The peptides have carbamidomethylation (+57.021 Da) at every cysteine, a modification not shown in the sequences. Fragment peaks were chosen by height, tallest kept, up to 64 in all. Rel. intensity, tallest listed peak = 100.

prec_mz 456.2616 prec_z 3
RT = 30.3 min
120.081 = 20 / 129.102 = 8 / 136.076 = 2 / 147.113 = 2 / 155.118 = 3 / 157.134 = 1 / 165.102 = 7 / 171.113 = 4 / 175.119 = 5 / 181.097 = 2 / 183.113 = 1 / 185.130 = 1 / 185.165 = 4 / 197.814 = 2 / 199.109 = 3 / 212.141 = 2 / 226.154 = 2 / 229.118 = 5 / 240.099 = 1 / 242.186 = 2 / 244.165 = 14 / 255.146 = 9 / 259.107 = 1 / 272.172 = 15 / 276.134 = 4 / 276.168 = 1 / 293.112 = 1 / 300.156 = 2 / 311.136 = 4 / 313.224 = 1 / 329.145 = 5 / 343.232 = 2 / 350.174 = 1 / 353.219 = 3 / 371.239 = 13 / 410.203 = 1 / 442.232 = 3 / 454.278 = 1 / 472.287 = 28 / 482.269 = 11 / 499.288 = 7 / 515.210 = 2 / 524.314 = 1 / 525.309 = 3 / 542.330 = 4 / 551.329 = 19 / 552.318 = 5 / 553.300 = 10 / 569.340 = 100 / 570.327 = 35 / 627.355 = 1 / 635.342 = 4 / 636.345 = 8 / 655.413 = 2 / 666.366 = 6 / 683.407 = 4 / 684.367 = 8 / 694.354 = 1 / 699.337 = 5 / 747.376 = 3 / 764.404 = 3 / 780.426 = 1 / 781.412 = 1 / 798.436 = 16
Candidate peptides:
* KLEQALDPTVPR | very strong, 99%
Modified residues: none
Molecular formula: C60H103N17O19
Calculated mass: 1365.7616 Da
Error: +1.0 ppm
Backbone bonds with an ion: 9 of 11
Organism: Sordaria macrospora
Precursor neutral mass: 1365.763 Da
Residues the ladder does not order: K1-L2, E3-Q4
Ion assignments:
175.119,y1
272.172,y2
371.239,y3
472.287,y4
569.340,y5
684.367,y6
242.186,b2
499.288,b4
570.327,b5
683.407,b6
798.436,b7
255.146,y2-NH3
454.278,y4-H2O
551.329,y5-H2O
276.168,y5-H2O^2
353.219,b3-H2O
552.318,b5-H2O
553.300,b5-NH3
780.426,b7-H2O
781.412,b7-NH3
343.232,a3
542.330,a5
655.413,a6
157.134,int. AL-CO
171.113,int. PT-CO
181.097,int. PT-H2O
185.130,int. AL
199.109,int. PT
229.118,int. LD
300.156,int. ALD
311.136,int. EQA-H2O
329.145,int. EQA
442.232,int. LEQA

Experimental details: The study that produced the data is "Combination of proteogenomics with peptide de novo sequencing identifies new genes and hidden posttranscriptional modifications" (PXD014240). Source species: Sordaria macrospora. Sample conditions: strain: R19027 (wild type); genotype: wild type; genome: PRJNA391581; material: mycelium; time: 7 days; medium: BMM liquid medium; method: trypsin digestion, pH 8. The protein sample was treated with trypsin for digestion.